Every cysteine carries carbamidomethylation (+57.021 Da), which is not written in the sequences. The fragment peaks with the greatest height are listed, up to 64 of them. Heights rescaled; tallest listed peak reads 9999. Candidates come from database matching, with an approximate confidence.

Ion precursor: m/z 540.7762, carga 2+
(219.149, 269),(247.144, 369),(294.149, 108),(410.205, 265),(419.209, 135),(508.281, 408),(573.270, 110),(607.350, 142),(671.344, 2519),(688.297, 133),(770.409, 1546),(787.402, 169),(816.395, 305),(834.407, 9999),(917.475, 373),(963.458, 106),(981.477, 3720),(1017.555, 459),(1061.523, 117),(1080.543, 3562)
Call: VFYYK(hib)M(ox)K
Probability: 90%
Modifications: hydroxyisobutyrylation on K5 and oxidation on M6
Monoisotopic mass: 1079.5362 Da
Explained intensity: 95%
Species: Mus musculus
Measured neutral mass: 1079.538 Da
Order not shown by the fragments: M6-K7
Explained peaks: 294.149 (y2), 508.281 (y3), 671.344 (y4), 834.407 (y5), 981.477 (y6), 247.144 (b2), 410.205 (b3), 573.270 (b4), 787.402 (b5), 607.350 (y4-CH4SO), 770.409 (y5-CH4SO), 917.475 (y6-CH4SO), 219.149 (a2), 1080.543 (prec), 688.297 (int. YYK(hib)M(ox))

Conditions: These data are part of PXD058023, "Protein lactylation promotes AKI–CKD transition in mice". Sample origin: Mus musculus. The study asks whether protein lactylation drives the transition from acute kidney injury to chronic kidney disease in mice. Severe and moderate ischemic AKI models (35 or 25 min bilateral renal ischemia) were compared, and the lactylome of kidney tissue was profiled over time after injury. Experimental condition: material: kidney. The protein sample was treated with trypsin for digestion. Instrument used: timsTOF Pro. These are deconvoluted peaks, so an ion of higher charge, the precursor included, can appear at its 1+ m/z.